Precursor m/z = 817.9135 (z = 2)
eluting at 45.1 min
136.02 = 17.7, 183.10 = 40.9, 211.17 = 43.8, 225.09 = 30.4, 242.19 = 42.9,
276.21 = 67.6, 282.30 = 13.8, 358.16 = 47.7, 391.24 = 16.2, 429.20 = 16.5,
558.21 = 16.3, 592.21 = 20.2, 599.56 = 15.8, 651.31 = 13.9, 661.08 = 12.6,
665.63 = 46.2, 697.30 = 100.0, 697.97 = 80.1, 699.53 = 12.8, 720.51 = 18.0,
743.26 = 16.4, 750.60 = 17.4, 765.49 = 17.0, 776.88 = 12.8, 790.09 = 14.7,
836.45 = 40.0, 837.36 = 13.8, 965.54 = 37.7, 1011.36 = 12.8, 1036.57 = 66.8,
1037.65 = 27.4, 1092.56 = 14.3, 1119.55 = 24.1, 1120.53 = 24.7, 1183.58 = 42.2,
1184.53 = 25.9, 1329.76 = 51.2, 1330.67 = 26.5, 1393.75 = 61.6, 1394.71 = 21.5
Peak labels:
y2 276.21
y3 391.24
y5 651.31
y6 765.49
y7 836.45
y8 965.54
y9 1036.57
y10 1183.58
y10++ 592.21
y12 1393.75
y12++ 697.30
b2 242.19
b5 599.56
b2-NH3 225.09
y7 isotope 837.36
y9 isotope 1037.65
y10 isotope 1184.53
y12 isotope 1394.71
Best candidate: LQPLM(ox)AEANIFDTR
Estimated confidence: 0.99
Elemental formula: C71H115N19O23S
Theoretical neutral mass: 1633.8134 Da
Explained intensity: 53%
Cleavages seen: 9 of 13
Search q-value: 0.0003
Species: Ruminiclostridium cellulolyticum
Residues whose order the peaks leave open: L1-Q2, P3-L4, I10-F11, T13-R14

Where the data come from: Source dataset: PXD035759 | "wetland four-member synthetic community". Conditions of this sample: organism: Ruminiclostridium cellulolyticum + Desulfovibrio vulgaris + Methanospirillum hungatei + Methanosaeta concilii; strain: H10 + Hildenborough + JF-1 + GP6; material: cells (quad-culture cell pellet); medium: modified VM medium with 10 g/L cellulose. The sample was digested using trypsin. Fragmentation was carried out by HCD, with LTQ Orbitrap Elite as the instrument. Low-resolution MS/MS; allow 0.5 m/z on fragment masses.